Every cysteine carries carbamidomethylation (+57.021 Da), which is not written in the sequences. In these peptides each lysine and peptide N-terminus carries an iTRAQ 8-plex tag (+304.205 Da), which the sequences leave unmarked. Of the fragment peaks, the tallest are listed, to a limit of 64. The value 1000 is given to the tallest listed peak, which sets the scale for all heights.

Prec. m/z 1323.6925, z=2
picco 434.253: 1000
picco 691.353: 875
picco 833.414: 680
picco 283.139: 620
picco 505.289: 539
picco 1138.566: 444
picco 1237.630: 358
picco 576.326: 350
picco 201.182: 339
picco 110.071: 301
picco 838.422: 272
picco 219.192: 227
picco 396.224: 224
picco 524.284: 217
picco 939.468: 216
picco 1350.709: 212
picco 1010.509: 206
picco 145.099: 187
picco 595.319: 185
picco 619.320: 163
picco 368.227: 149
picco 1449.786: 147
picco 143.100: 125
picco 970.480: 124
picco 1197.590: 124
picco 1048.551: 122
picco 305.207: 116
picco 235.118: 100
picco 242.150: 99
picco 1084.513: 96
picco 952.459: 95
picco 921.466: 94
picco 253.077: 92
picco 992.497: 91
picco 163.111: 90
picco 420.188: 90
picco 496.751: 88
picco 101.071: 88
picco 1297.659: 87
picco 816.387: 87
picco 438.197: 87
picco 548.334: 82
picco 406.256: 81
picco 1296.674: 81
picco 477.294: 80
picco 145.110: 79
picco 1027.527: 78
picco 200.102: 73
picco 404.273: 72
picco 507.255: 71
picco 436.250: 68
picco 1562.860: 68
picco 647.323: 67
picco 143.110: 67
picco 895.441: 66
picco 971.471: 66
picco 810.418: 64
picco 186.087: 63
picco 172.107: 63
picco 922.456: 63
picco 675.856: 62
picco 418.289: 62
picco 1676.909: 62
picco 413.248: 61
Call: EAADFTAQVIVLNHPGQIQAGY
Conf.: 99%
Lower-ranked matches: none
Formula: C112[13C]7H184N31[15N]O36
Calculated mass: 2645.3756 Da
Precursor mass error: -2.0 ppm
Measured neutral mass: 2645.370 Da
Peptide ends: one end was not made by the enzyme
Order not shown by the fragments: P15-Q17, Q19-Y22
Annotation:
picco 434.253: 1000 [b1]
picco 691.353: 875 [b4]
picco 833.414: 680 [y8]
picco 283.139: 620 [internal PGQ]
picco 505.289: 539 [b2]
picco 1138.566: 444 [b8]
picco 1237.630: 358 [b9]
picco 576.326: 350 [b3]
picco 201.182: 339 [unknown]
picco 110.071: 301 [imm. H]
picco 838.422: 272 [b5]
picco 219.192: 227 [unknown]
picco 396.224: 224 [internal PGQI]
picco 524.284: 217 [internal PGQIQ]
picco 939.468: 216 [b6]
picco 1350.709: 212 [b10]
picco 1010.509: 206 [b7]
picco 145.099: 187 [unknown]
picco 595.319: 185 [internal PGQIQA]
picco 619.320: 163 [unknown]
picco 368.227: 149 [unknown]
picco 1449.786: 147 [b11]
picco 143.100: 125 [unknown]
picco 970.480: 124 [y9]
picco 1197.590: 124 [y11]
picco 1048.551: 122 [b17²⁺]
picco 305.207: 116 [unknown]
picco 235.118: 100 [internal HP]
picco 242.150: 99 [internal QI]
picco 1084.513: 96 [y10]
picco 952.459: 95 [unknown]
picco 921.466: 94 [b6-H2O]
picco 253.077: 92 [unknown]
picco 992.497: 91 [b7-H2O]
picco 163.111: 90 [unknown]
picco 420.188: 90 [y4-H2O]
picco 496.751: 88 [unknown]
picco 101.071: 88 [imm. Q]
picco 1297.659: 87 [unknown]
picco 816.387: 87 [y8-NH3]
picco 438.197: 87 [y4]
picco 548.334: 82 [a3]
picco 406.256: 81 [a1]
picco 1296.674: 81 [y12]
picco 477.294: 80 [a2]
picco 145.110: 79 [unknown]
picco 1027.527: 78 [y19-NH3²⁺]
picco 200.102: 73 [internal AQ]
picco 404.273: 72 [unknown]
picco 507.255: 71 [unknown]
picco 436.250: 68 [unknown]
picco 1562.860: 68 [b12]
picco 647.323: 67 [unknown]
picco 143.110: 67 [unknown]
picco 895.441: 66 [unknown]
picco 971.471: 66 [unknown]
picco 810.418: 64 [y15-NH3²⁺]
picco 186.087: 63 [internal GQ]
picco 172.107: 63 [internal AQ-CO]
picco 922.456: 63 [unknown]
picco 675.856: 62 [unknown]
picco 418.289: 62 [unknown]
picco 1676.909: 62 [b13]
picco 413.248: 61 [unknown]

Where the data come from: The sample was prepared from Penaeus vannamei. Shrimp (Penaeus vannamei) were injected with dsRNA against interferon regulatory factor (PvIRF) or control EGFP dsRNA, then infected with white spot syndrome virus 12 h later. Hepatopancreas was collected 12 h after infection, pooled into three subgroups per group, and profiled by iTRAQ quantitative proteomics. Hepatopancreas protein extraction, iTRAQ labelling of pooled subgroups (3 per group), LC-MS/MS on a Q Exactive HF. The sample: material: hepatopancreas; treatment: white spot syndrome virus infection; time: 12 h post infection. The digest was prepared with trypsin. Instrument = Q Exactive HF.